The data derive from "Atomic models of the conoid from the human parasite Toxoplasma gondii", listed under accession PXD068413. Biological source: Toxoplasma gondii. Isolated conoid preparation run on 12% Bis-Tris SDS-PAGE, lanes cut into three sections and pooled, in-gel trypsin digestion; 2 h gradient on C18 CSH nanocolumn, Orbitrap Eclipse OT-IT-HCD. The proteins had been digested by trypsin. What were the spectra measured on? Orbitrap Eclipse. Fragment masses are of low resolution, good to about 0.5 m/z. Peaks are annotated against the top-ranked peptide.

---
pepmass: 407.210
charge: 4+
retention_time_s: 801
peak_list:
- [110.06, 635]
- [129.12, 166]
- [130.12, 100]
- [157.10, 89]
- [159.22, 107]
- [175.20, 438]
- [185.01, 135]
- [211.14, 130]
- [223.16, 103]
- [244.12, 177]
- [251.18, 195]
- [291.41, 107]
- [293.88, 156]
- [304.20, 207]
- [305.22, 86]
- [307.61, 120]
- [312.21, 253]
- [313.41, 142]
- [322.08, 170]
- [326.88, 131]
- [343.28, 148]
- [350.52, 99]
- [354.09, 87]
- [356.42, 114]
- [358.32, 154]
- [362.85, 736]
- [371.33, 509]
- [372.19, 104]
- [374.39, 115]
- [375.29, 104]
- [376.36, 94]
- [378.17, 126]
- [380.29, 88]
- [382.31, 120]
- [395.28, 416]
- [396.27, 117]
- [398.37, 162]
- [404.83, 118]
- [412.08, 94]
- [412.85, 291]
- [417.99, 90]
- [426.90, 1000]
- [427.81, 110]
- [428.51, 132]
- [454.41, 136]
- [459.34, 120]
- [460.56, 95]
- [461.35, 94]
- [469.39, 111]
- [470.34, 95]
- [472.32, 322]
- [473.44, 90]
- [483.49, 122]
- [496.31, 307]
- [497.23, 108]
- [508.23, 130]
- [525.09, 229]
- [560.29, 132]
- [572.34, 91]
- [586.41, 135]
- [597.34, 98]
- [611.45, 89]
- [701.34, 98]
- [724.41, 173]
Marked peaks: 426.90 (b7(2+)), 362.85 (b6(2+)), 110.06 (immonium H), 371.33 (b3), 175.20 (y1), 472.32 (b4), 312.21 (y2), 724.41 (b6), 129.12 (a1), 343.28 (a3), 560.29 (y4), 483.49 (b8(2+)), 459.34 (y3), 372.19 (b3 isotope), 473.44 (b4 isotope)
Candidates: {"RTLTHDQITTM(+15.99)HR": "99%"}
Share of listed intensity explained: 43%
Bond coverage: 9 of 12
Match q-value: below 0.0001
Neutral mass: 1624.811 Da